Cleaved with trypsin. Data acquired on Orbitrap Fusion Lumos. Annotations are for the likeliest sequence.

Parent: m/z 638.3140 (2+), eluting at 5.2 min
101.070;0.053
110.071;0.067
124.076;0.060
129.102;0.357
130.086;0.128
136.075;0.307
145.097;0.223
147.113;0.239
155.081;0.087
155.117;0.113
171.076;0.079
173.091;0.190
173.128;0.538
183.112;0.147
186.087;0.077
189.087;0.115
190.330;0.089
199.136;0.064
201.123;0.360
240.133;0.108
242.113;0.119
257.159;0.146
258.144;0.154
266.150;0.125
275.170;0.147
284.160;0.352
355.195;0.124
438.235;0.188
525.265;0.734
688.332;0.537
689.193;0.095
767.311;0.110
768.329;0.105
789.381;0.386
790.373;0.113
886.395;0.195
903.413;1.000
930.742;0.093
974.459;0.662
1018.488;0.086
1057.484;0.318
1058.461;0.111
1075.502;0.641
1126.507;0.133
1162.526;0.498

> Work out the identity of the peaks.
101.07 (Q immonium), 129.10 (y1-H2O+), 130.09 (y1-NH3+), 136.08 (Y immonium), 145.10 (internal TA-CO), 147.11 (y1+), 155.08 (internal TA-H2O), 171.08 (internal ST-H2O), 173.09 (internal TA), 173.13 (a2+), 183.11 (b2-H2O+), 186.09 (internal AN), 189.09 (internal ST), 201.12 (b2+), 257.16 (y2-H2O+), 258.14 (y2-NH3+), 275.17 (y2+), 284.16 (b3-H2O+), 355.20 (b4-H2O+), 438.24 (y3+), 525.27 (y4+), 688.33 (y5+), 789.38 (y6+), 886.40 (y7-NH3+), 903.41 (y7+), 974.46 (y8+), 1057.48 (y9-H2O+), 1058.46 (y9-NH3+), 1075.50 (y9+), 1162.53 (y10+)

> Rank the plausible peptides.
1. LSTANTYSYQK: secure

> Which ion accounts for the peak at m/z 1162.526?
At m/z 1162.526: y10+, corresponding to the last 10 residues (STANTYSYQK), charge 1+.

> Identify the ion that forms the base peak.
Ion y7+ is the peak at m/z 903.413: the last 7 residues (NTYSYQK), charge 1+.